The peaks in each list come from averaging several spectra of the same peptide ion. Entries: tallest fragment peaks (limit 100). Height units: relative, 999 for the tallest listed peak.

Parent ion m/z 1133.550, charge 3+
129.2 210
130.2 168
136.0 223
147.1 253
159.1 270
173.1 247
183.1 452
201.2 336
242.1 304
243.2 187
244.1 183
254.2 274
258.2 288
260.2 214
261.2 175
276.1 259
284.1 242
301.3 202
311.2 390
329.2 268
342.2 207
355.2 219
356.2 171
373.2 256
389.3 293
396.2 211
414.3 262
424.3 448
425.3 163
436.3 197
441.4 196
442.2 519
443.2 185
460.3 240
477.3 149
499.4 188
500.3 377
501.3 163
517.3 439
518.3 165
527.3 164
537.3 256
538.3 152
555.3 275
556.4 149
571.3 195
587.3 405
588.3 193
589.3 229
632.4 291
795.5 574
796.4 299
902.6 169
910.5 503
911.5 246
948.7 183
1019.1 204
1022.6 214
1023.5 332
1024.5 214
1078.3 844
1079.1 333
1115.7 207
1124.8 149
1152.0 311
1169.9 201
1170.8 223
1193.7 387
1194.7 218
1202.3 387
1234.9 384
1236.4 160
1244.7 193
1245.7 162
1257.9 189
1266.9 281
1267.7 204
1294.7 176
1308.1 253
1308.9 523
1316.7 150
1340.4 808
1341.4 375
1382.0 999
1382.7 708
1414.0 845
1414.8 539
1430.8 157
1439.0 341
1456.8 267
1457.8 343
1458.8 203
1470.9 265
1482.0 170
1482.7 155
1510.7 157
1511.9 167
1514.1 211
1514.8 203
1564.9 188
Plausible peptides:
* ISATSIFFETM[+15.9949]PYRLDESTGLIDYDQLEK, near certain
Mods: oxidation on M11 | Monoisotopic mass: 3397.6276 Da | Share of listed intensity explained: 42% | Cleavages seen: 20 of 28 | Stretches of unproven order: I1-S2, A3-T4, P12-D16, E17-S18, G20-L21
Ion assignments: 129.2 y1-H2O; 136.0 imm. Y; 147.1 y1; 173.1 a2; 183.1 b2-H2O; 201.2 b2; 254.2 b3-H2O; 258.2 y2-H2O; 276.1 y2; 355.2 b4-H2O; 373.2 b4; 389.3 y3; 460.3 b5; 500.3 y4-NH3; 501.3 y4-NH3 M+1; 517.3 y4; 518.3 y4 M+1; 632.4 y5; 795.5 y6; 796.4 y6 M+1; 910.5 y7; 911.5 y7 M+1; 1023.5 y8; 1024.5 y8 M+1; 1078.3 y18++; 1152.0 y19++; 1193.7 y10; 1194.7 y10 M+1; 1202.3 y20++; 1236.4 b22-H2O++; 1266.9 y21++; 1294.7 y11; 1340.4 y22++; 1414.0 y23++; 1510.7 y13; 1511.9 y13 M+1

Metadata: Taxonomy: Zea mays. Dissociation method: HCD. Fragment masses are of low resolution, good to about 0.5 m/z.